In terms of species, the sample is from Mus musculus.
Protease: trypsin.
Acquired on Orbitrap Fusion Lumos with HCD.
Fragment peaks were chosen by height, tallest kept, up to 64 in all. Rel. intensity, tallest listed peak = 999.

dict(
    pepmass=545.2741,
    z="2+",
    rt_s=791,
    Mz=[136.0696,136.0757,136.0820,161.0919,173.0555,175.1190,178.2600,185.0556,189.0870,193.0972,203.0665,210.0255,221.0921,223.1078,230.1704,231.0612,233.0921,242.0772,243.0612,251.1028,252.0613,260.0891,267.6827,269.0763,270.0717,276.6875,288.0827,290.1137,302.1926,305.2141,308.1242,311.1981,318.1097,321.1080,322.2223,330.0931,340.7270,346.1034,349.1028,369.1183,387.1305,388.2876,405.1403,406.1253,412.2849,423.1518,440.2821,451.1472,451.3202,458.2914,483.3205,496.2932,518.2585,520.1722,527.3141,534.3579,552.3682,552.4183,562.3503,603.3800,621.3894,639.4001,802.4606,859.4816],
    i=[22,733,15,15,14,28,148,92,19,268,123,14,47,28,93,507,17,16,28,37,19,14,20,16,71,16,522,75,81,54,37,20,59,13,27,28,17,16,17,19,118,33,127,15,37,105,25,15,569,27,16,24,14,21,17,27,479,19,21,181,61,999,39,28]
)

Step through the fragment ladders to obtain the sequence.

The precursor is at m/z 545.2741, its charge is 2+, and its neutral mass is 1088.534 Da.

y-ion series, C-terminus onward, starting at 19.018 (water plus a proton):
y1 451.3202: +432.3024 = K(+304.21)
y2 552.3682: +101.0480 = T
y3 639.4001: +87.0319 = S
y4 802.4606: +163.0605 = Y
y5 859.4816: +57.0210 = G
Going from the last y ion to the whole peptide (MH+): 230.06 = a gap consistent with D + D

b ions: N-terminus first, starting mass one proton (1.007):
b2 231.0612: +230.0539 = a gap consistent with D + D
b3 288.0827: +57.0215 = G
b4 451.1472: +163.0645 = Y
From the final b ion to the whole peptide (MH+ minus water): 620.38 = a gap that this step does not resolve

Combined: [gap 230.0539]GYSTK(tmtpro). These steps give only the mass of each gap.

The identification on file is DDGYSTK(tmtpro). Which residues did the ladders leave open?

- DD: calculated 230.054, observed 230.0539
Total: 1088.531 Da calculated, 1088.534 Da from the precursor.

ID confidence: confident
Annotated peaks: 639.4001 y3, 136.0757 immonium Y, 451.3202 y1, 288.0827 b3, 231.0612 b2, 552.3682 y2, 193.0972 GY-CO internal, 203.0665 a2, 423.1518 a4, 290.1137 GYS-H2O internal, 270.0717 b3-H2O, 621.3894 y3-H2O, 305.2141 whole tag, 221.0921 GY internal, 802.4606 y4, 308.1242 GYS internal, 251.1028 YS internal, 223.1078 YS-CO internal, 859.4816 y5, 534.3579 y2-H2O, 520.1722 b5-H2O, 189.0870 ST internal, 233.0921 YS-H2O internal, 451.1472 b4, 161.0919 ST-CO internal, 173.0555 DG internal, 260.0891 a3